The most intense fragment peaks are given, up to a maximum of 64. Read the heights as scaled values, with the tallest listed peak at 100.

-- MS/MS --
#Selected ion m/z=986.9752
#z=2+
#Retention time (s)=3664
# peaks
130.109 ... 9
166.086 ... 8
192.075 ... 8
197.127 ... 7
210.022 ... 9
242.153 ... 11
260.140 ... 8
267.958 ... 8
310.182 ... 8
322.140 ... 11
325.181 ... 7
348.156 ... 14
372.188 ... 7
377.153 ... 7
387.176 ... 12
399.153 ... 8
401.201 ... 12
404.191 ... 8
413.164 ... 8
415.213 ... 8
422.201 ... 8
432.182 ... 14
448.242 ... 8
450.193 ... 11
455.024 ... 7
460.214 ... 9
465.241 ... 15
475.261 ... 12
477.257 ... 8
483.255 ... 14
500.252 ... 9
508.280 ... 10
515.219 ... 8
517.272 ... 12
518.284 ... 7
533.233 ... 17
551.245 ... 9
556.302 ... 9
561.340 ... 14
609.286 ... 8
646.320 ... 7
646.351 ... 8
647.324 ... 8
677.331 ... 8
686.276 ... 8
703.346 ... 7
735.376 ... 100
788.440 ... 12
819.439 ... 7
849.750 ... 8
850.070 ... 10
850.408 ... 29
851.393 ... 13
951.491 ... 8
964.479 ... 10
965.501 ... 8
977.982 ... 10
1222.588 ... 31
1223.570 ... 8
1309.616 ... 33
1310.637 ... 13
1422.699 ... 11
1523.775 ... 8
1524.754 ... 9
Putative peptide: TGAGYTLSGAMLDPYSAAAR
ID confidence: high, 90%
Other candidates: none found
Elemental formula: C85H133N23O29S
Calculated mass: 1971.9360 Da
Precursor error: -0.1 ppm
Protein: MPN domain-containing protein (CHLRE_03g176651v5, A0A2K3DXF9)
Residues: 254-273
Precursor neutral mass: 1971.936 Da
Peak labels:
m/z 322.140: internal GYT
m/z 348.156: internal PYS
m/z 422.201: a5
m/z 432.182: b5-H2O
m/z 450.193: b5
m/z 475.261: y5
m/z 533.233: b6-H2O
m/z 551.245: b6
m/z 646.320: b7-H2O
m/z 703.346: y14-NH3++
m/z 735.376: y7
m/z 850.408: y8
m/z 1222.588: y12
m/z 1309.616: y13
m/z 1422.699: y14

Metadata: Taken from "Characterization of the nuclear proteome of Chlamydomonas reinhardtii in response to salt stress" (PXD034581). Origin (species): Chlamydomonas reinhardtii. The study examines how the green alga Chlamydomonas reinhardtii adapts to moderate salt stress, which raises neutral lipid content without slowing growth. Exponential-phase cultures were given 0.1 M NaCl or plain TAP medium for 24 hours, and the nuclear proteome was compared in three biological replicates per condition. Conditions of this sample: strain: CC-503 cw92 mt+; material: cells; extract: nuclear proteins; medium: TAP medium; time: 24 h. Protein cleavage by trypsin. Measurements were performed with maXis as the instrument.